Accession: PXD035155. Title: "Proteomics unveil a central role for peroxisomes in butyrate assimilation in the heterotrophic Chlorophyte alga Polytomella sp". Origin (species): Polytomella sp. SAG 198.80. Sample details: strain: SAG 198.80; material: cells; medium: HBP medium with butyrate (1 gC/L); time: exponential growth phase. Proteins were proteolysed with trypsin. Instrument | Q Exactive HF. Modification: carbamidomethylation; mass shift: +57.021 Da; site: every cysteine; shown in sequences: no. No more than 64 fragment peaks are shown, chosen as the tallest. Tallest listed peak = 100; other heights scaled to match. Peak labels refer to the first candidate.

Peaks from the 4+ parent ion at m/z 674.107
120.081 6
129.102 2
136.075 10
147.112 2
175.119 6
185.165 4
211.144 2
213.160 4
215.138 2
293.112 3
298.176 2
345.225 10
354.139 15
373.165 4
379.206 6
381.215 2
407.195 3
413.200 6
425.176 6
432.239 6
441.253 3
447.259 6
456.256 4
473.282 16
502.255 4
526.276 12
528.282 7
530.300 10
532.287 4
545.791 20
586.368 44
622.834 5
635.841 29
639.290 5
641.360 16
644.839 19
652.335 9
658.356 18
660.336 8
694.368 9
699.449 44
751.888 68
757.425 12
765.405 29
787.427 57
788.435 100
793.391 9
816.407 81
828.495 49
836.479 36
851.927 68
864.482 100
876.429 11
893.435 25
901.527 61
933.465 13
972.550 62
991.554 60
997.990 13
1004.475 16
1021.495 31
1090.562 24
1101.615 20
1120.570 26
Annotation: 120.081 is imm(F), 136.075 is imm(Y), 175.119 is y1+, 293.112 is YE internal, 298.176 is PTV internal, 345.225 is y3+, 413.200 is PTVD internal, 432.239 is b3+, 456.256 is y4-NH3+, 473.282 is y4+, 545.791 is b9++, 586.368 is y5+, 635.841 is b11-H2O++, 644.839 is b11++, 694.368 is b12++, 699.449 is y6+, 751.888 is b13++, 765.405 is b6+, 816.407 is b14++, 828.495 is y7+, 851.927 is b15++, 864.482 is b7+, 933.465 is b16++, 991.554 is y8+, 997.990 is b17++, 1090.562 is b9+
Proposed peptide: RFQPVHVPEPTVDEAYEILQGLR
How sure: firm
Calculated mass: 2692.3973 Da
Matched intensity: 54%
Bonds covered: 15 of 22
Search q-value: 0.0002
Source protein: Clp R domain-containing protein (PPAR00522_LOCUS14104, A0A7S0V3A7)
Location: 369-391